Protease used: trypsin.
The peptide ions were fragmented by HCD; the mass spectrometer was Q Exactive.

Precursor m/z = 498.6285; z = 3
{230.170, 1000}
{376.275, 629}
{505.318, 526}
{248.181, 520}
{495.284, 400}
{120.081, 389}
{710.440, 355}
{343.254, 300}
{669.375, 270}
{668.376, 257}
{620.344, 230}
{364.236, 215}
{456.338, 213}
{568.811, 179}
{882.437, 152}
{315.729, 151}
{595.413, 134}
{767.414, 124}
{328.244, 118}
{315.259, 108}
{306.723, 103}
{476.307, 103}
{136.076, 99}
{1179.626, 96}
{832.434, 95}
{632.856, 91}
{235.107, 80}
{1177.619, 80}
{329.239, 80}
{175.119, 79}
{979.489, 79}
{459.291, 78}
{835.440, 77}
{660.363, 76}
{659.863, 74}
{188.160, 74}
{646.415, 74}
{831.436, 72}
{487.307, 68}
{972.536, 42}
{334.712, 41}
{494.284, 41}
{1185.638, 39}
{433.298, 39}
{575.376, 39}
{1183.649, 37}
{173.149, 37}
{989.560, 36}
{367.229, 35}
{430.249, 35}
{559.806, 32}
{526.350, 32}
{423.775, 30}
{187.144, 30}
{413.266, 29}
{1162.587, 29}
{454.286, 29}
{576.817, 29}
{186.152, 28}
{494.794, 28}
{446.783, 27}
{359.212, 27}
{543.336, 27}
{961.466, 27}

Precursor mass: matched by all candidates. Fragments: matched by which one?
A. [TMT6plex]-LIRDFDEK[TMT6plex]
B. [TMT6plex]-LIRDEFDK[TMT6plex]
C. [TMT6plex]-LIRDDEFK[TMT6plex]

Choice A ([TMT6plex]-LIRDFDEK[TMT6plex]). Matched b and y ions by option: 12 for A, 8 for B and 8 for C.

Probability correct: 99%
Peak annotations:
  230.170 intact tag
  376.275 y1+
  505.318 y2+
  495.284 b6++
  120.081 imm. F
  710.440 b4-NH3+
  343.254 b1+
  620.344 y3+
  364.236 b4++
  456.338 b2+
  882.437 y5+
  595.413 b3-NH3+
  767.414 y4+
  315.259 a1+
  306.723 b3++
  487.307 y2-H2O+
  972.536 b6-NH3+
  989.560 b6+
  559.806 b7++